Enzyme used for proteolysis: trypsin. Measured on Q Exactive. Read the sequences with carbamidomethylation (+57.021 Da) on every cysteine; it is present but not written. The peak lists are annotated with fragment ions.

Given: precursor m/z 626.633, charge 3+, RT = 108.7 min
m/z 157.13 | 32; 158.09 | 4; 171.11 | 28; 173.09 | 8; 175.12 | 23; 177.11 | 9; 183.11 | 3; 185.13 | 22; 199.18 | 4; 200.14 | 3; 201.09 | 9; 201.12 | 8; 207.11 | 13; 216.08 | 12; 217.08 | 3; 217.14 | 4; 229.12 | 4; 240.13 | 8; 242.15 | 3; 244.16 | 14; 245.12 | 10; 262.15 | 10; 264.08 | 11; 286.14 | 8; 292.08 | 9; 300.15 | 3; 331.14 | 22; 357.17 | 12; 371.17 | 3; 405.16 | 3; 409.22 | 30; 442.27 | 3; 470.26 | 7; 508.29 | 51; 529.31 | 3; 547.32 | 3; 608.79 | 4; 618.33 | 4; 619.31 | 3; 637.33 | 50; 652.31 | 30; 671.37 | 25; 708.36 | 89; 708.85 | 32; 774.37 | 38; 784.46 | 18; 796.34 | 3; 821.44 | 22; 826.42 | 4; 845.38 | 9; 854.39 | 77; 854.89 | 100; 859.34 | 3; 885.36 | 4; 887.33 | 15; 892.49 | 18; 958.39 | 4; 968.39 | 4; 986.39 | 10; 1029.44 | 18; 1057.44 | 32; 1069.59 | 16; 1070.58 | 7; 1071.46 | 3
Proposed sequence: not identified
Neutral mass: 1876.877 Da